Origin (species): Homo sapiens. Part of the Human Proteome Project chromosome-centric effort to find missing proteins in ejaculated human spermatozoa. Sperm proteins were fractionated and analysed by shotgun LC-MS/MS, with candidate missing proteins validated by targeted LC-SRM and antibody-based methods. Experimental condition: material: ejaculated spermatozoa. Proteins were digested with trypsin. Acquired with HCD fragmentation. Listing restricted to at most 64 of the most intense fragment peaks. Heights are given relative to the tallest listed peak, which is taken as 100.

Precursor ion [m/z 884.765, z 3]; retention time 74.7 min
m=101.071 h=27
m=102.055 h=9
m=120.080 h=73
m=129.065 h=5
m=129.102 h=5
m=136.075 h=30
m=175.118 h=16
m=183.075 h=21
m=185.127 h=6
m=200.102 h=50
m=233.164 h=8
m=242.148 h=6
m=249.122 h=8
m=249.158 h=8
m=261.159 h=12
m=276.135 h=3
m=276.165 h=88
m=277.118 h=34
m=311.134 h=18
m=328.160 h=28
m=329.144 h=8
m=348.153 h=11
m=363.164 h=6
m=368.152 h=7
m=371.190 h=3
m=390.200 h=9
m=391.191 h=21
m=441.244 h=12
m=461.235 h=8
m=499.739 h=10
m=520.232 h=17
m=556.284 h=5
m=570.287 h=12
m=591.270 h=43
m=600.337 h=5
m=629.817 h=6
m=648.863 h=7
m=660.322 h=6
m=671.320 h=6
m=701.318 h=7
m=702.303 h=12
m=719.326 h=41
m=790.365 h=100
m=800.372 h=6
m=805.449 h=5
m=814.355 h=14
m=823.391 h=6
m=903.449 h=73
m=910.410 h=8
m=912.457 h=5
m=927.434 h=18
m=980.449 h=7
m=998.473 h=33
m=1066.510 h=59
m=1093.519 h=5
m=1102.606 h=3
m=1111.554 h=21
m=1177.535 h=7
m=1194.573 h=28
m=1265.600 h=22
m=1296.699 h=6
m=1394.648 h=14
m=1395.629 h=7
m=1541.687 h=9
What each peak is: y1 +R at 175.12 | y2 +T at 276.17 | y3 +D at 391.19 | y4 +E at 520.23 | y5 +A at 591.27 | y6 +Q at 719.33 | y7 +A at 790.37 | y8 +L at 903.45 | y9 +Y at 1066.51 | y10 +Q at 1194.57 | y11 +A at 1265.60 | y12 +E at 1394.65 | b2 +AQ at 200.10 | b3 +Q at 328.16 | b4 +L at 441.24 | b5 +E at 570.29 | b7 +ED at 814.36 | b8 +I at 927.43 | b9 +A at 998.47 | b10 +L at 1111.55 | y6-H2O at 701.32 | y6-NH3 at 702.30 | y10-NH3 at 1177.54 | b2-NH3 at 183.08 | b3-NH3 at 311.13 | b8-NH3 at 910.41 | internal IA at 185.13 | internal LF-CO at 233.16 | internal QL at 242.15 | internal FE-CO at 249.12 | internal LF at 261.16 | internal FE at 277.12 | internal EAQ at 329.14 | internal FEA at 348.15 | internal AQY at 363.16 | internal QLE at 371.19 | internal LFE at 390.20 | internal ALFE at 461.24 | imm Q at 101.07 | imm E at 102.06 | imm F at 120.08 | imm Y at 136.08
Likeliest peptide: AQQLEEDIALFEAQYLAQAEDTR
Conf.: almost certain
Modified residues: none | Formula: C115H178N30O42 | Monoisotopic mass: 2651.2715 Da | Taxon: Homo sapiens | Observed mass: 2651.273 Da | Order taken from the database: A1-Q2, E6-D7